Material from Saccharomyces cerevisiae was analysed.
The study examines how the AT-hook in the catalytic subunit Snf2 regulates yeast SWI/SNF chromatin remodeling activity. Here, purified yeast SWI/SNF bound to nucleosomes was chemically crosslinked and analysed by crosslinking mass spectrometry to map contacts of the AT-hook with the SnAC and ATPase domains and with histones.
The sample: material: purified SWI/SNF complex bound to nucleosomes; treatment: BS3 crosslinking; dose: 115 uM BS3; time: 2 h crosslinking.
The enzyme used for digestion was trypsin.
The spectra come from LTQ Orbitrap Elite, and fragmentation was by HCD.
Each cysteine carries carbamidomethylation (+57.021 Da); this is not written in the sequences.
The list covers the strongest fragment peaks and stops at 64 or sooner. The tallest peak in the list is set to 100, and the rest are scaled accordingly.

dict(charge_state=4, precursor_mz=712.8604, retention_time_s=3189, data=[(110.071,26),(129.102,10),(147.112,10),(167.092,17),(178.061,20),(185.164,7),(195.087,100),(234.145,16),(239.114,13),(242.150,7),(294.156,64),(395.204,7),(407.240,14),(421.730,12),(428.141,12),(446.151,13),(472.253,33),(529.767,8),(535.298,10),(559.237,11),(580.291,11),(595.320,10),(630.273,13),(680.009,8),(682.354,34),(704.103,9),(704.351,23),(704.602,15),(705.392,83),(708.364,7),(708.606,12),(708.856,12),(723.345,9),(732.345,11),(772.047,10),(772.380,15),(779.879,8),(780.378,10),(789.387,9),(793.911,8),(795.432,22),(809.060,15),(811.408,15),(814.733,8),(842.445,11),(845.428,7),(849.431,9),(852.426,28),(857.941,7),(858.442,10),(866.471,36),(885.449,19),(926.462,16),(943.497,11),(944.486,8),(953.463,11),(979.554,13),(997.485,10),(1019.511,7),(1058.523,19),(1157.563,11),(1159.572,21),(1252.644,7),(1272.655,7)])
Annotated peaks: 110.071 [imm. H] | 129.102 [y1-H2O] | 147.112 [y1] | 167.092 [a2] | 195.087 [b2] | 234.145 [y2] | 239.114 [internal-TH] | 242.150 [internal-LQ] | 294.156 [b3] | 407.240 [b4] | 421.730 [y7^2+] | 472.253 [y8^2+] | 529.767 [y9^2+] | 535.298 [b5] | 580.291 [y10^2+] | 680.009 [y17^3+] | 705.392 [y6] | 708.606 [p-NH3^4+] | 708.856 [p-NH3^4+ M+1] | 723.345 [b12-H2O^2+] | 732.345 [b12^2+] | 772.047 [y19^3+] | 772.380 [y19^3+ M+1] | 779.879 [b13-H2O^2+] | 780.378 [b13-NH3^2+] | 793.911 [y14^2+] | 811.408 [b7] | 814.733 [y20^3+] | 842.445 [y7] | 845.428 [b14^2+] | 849.431 [y15-NH3^2+] | 852.426 [y21^3+] | 857.941 [y15^2+] | 858.442 [y15^2+ M+1] | 885.449 [y22^3+] | 926.462 [y16^2+] | 943.497 [y8] | 953.463 [b16^2+] | 997.485 [b8] | 1019.511 [y17^2+] | 1058.523 [y9] | 1157.563 [y19^2+] | 1159.572 [y10] | 1272.655 [y11]
Possible identities:
1. GHVLQFEWHQNSLLTN[Deamidated]THPNFLSK (0.99)
Modified residues: deamidation on N16
Monoisotopic mass: 2847.4093 Da
Error: +1.1 ppm
Intensity explained: 72%
Bonds covered: 17 of 23
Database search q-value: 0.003
Source protein: Transcription regulatory protein SNF2 (SNF2, P22082)
Location: 547-570
Taxon: Saccharomyces cerevisiae
Measured neutral mass: 2847.412 Da
Order taken from the database: G1-H2, F6-E7, N11-S12, P19-L22